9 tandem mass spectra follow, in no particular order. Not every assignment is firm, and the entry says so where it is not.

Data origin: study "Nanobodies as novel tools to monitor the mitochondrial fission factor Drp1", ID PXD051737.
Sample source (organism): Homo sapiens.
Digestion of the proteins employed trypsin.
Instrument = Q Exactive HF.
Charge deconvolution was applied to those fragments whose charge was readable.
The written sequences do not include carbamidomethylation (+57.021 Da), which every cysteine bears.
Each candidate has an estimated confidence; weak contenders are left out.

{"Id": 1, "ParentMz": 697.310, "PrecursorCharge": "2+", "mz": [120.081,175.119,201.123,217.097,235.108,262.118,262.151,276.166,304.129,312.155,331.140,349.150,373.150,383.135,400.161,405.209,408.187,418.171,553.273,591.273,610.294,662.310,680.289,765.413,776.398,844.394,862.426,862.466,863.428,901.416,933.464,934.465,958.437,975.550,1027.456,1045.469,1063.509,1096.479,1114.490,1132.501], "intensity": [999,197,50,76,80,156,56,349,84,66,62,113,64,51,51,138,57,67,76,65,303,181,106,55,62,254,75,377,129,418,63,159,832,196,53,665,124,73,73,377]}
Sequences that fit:
* GGFSSGGFSGGSFSR, probability 99%
Calculated mass: 1392.6058 Da
Intensity explained: 65%
Neutral mass: 1392.605 Da
Residues the ladder does not order: G1-F3, F8-S9, G11-F13
Annotation:
imm(F)	120.081
y1	175.119
internal FS-H2O	217.097
internal FS	235.108
b3	262.118
y2	262.151
b4-H2O	331.140
b4	349.150
b5-H2O	418.171
y5	553.273
y6	610.294
y8	844.394
y9	901.416
y10	958.437
y11-H2O	1027.456
y11	1045.469
y12-H2O	1114.490
y12	1132.501

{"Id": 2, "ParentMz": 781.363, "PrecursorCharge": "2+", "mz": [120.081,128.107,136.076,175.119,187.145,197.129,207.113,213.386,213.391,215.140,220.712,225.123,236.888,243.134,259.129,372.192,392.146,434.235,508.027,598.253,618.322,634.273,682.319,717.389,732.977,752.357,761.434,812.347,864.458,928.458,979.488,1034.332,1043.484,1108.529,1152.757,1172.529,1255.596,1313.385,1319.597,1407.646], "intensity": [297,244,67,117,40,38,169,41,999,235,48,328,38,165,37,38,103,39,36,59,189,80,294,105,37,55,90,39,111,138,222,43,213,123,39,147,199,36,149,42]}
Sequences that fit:
* [Acetyl]-LSFEDFVTM[Oxidation]TASR, probability 85%
* anything else, probability 15%
Calculated mass: 1560.7130 Da
Intensity explained: 64%
Neutral mass: 1560.711 Da
Residues the ladder does not order: L1-S2, F6-V7, T8-M9, T10-S12
Annotation:
imm(F)	120.081
a1	128.107
y1	175.119
a2	215.140
b2-H2O	225.123
b2	243.134
b3-H2O	372.192
internal FED	392.146
y4	434.235
y6-CH4SO	618.322
b5	634.273
y6	682.319
y7-CH4SO	717.389
y8-CH4SO	864.458
y8	928.458
y9-CH4SO	979.488
y9	1043.484
y10-CH4SO	1108.529
y10	1172.529
y11-CH4SO	1255.596
y11	1319.597

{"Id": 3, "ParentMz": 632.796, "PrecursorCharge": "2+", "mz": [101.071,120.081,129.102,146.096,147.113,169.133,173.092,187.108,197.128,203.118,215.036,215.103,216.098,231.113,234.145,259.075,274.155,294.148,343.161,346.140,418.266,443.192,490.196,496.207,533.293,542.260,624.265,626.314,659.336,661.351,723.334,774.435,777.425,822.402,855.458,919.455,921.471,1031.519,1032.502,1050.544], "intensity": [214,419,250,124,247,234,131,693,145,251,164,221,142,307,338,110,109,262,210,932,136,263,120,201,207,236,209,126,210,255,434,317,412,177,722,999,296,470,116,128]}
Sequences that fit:
* [Delta:H(2)C(2)]-FGDPVVQSDM[Oxidation]K, probability 90%
Calculated mass: 1263.5805 Da
Intensity explained: 62%
Neutral mass: 1263.577 Da
Residues the ladder does not order: F1-G2, S8-D9
Annotation:
imm(Q)	101.071
imm(F)	120.081
y1-H2O	129.102
a1	146.096
y1	147.113
internal PV-CO	169.133
internal PV	197.128
a2	203.118
internal QS	216.098
b2	231.113
y2	294.148
b3	346.140
b4	443.192
y4	496.207
b5	542.260
y5	624.265
internal PVVQSD	626.314
y6-CH4SO	659.336
y6	723.334
y7	822.402
y8-CH4SO	855.458
y8	919.455

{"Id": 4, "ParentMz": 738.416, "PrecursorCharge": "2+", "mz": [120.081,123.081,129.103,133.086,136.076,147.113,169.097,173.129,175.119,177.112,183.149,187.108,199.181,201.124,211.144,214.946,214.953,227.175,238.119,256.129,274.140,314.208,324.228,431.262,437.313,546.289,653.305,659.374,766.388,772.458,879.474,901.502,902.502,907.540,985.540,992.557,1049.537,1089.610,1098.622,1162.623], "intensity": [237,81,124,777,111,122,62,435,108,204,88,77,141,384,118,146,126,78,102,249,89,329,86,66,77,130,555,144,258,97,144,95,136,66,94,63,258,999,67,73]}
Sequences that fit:
* VSSLPLLLPYW[Dioxidation]R, probability 85%
* anything else, probability 15%
Calculated mass: 1474.8184 Da
Intensity explained: 38%
Neutral mass: 1474.817 Da
Residues the ladder does not order: V1-S2, P9-W11
Annotation:
imm(Y)	136.076
b2-H2O	169.097
y1	175.119
b2	187.108
b3-H2O	256.129
b3	274.140
internal LPL	324.228
internal LPLL	437.313
y4	653.305
y5	766.388
y6	879.474
y7	992.557
y8	1089.610

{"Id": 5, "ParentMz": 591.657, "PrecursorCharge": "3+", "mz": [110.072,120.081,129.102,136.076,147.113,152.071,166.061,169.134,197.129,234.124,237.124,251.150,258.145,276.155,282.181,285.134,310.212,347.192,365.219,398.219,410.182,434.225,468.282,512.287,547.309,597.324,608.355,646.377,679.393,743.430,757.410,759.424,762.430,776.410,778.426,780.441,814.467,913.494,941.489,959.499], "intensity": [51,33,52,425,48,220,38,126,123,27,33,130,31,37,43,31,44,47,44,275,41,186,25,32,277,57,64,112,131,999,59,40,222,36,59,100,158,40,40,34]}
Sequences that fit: no reliable match
Neutral mass: 1771.949 Da

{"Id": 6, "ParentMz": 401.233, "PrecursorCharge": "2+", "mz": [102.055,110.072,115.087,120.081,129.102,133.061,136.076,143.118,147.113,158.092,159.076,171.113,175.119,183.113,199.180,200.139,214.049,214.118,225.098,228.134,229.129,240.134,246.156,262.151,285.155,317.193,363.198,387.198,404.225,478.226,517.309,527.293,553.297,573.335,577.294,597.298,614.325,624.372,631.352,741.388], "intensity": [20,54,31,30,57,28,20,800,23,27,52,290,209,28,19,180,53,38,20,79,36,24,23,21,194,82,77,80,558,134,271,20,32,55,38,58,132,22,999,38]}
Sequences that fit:
* AVNISAAR, probability 99%
Calculated mass: 800.4505 Da
Intensity explained: 82%
Neutral mass: 800.451 Da
Residues the ladder does not order: A1-V2
Annotation:
a2	143.118
y1-NH3	158.092
internal SA	159.076
b2	171.113
y1	175.119
internal NI-CO	200.139
internal VN	214.118
internal NI	228.134
y2-NH3	229.129
y2	246.156
b3	285.155
y3	317.193
y4-NH3	387.198
y4	404.225
y5	517.309
y6-NH3	614.325
y6	631.352

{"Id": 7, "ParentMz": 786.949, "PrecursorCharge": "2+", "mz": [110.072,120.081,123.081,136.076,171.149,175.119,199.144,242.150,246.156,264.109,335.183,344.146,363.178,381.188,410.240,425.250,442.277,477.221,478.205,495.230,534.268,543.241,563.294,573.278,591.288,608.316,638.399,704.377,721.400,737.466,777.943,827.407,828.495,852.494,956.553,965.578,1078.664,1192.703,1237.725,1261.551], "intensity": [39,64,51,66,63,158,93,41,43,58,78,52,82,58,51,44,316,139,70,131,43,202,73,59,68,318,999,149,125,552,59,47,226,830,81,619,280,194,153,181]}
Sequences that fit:
* GH[Oxidation]AVNLLDVPVPVAR, probability 70%
* anything else, probability 30%
Neutral mass: 1571.883 Da
Annotation:
imm(H)	110.072
y1	175.119
y2	246.156
b3-H2O	264.109
b4-H2O	363.178
b4	381.188
y4-NH3	425.250
y4	442.277
b5-H2O	477.221
b5-NH3	478.205
b5	495.230
b6-NH3	591.288
b6	608.316
y6	638.399
b7-NH3	704.377
b7	721.400
y7	737.466
prec-H2O²⁺	777.943
y8	852.494
y9	965.578
y10	1078.664
y11	1192.703

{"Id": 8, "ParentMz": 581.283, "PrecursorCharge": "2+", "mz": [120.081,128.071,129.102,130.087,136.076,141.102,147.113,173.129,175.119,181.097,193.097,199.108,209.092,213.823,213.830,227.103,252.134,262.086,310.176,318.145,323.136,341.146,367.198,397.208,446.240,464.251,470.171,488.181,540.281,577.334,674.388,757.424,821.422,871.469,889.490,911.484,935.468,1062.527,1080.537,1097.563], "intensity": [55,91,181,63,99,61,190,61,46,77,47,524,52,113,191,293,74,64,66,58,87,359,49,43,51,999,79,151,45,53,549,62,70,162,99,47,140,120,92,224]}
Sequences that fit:
* [Delta:H(2)C(2)]-EANM[Oxidation]PLPGYK, probability 85%
* anything else, probability 15%
Calculated mass: 1160.5536 Da
Intensity explained: 76%
Neutral mass: 1160.551 Da
Residues the ladder does not order: E1-A2
Annotation:
a1	128.071
y1-H2O	129.102
y1-NH3	130.087
imm(Y)	136.076
y1	147.113
a2	199.108
b2-H2O	209.092
b2	227.103
internal NM[Oxidation]	262.086
y2	310.176
internal PGY	318.145
b3-H2O	323.136
b3	341.146
y3	367.198
y4-H2O	446.240
y4	464.251
b4-H2O	470.171
b4	488.181
y5	577.334
y6	674.388
y7-CH4SO	757.424
y7	821.422
y8-CH4SO	871.469
y8	935.468

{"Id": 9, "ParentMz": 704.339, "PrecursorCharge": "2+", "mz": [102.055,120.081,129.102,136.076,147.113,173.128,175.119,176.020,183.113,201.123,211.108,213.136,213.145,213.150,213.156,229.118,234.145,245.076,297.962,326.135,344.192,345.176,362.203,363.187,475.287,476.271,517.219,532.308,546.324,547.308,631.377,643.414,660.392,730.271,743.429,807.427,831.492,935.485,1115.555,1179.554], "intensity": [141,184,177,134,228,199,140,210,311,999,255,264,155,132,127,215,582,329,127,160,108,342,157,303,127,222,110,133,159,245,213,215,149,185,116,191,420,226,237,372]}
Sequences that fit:
* EVDEQM[Oxidation]LAIQ[Deamidated]SK, probability 45%
* anything else, probability 55%
Neutral mass: 1406.663 Da
Annotation:
a1	102.055
y1-H2O	129.102
y1	147.113
a2	201.123
b2-H2O	211.108
b2	229.118
y2	234.145
internal DE	245.076
b3-H2O	326.135
y3-H2O	345.176
y3	363.187
y4	476.271
y5	547.308
y6	660.392
b6-H2O	730.271
y7-CH4SO	743.429
y7	807.427
y8	935.485
y10-CH4SO	1115.555
y10	1179.554